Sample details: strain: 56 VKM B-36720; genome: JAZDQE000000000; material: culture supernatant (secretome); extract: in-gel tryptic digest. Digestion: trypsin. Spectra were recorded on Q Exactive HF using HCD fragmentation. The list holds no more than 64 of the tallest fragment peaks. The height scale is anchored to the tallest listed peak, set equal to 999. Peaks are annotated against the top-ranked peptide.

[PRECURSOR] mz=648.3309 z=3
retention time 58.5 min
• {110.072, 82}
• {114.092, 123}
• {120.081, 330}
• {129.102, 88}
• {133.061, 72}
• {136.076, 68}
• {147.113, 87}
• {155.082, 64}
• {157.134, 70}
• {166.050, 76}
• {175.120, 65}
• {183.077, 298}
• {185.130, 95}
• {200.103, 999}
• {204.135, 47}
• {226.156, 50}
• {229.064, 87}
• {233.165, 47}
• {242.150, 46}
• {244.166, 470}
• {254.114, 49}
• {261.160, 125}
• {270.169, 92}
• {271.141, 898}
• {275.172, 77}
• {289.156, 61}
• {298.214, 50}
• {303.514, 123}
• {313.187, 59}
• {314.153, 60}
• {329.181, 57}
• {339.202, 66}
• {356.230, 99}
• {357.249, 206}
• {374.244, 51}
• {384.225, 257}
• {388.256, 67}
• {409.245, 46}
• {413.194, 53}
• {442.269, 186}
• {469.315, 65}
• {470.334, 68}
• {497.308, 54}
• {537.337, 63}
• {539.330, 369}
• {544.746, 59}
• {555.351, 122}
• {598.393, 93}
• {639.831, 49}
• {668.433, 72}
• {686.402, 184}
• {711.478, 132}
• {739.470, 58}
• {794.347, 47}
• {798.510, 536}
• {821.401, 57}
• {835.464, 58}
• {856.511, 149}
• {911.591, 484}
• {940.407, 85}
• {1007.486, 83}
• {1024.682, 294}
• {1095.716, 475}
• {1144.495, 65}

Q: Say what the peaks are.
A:
175.120	y1 +R
442.269	y4 +PLG
539.330	y5 +P
270.169	y5^2
686.402	y6 +F
856.511	y8 +GL
413.194	b3 +HFQ
940.407	b8
1144.495	b10 +FG
821.401	y15-17^2
110.072	imm(H)
120.081	imm(F)

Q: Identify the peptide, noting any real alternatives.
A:
- HFQPMNANFGLFPPLGR	firm, 99%
Probably mixed in: AQALLSIQIIPK (2+), giving y1 147.113, b2 200.103, y2 244.166, b3 271.141, y3 357.249, b4 384.225, y4 470.334, b5 497.308, y5 598.393, y6 711.478, y7 798.510, y8 911.591, y9 1024.682, y10 1095.716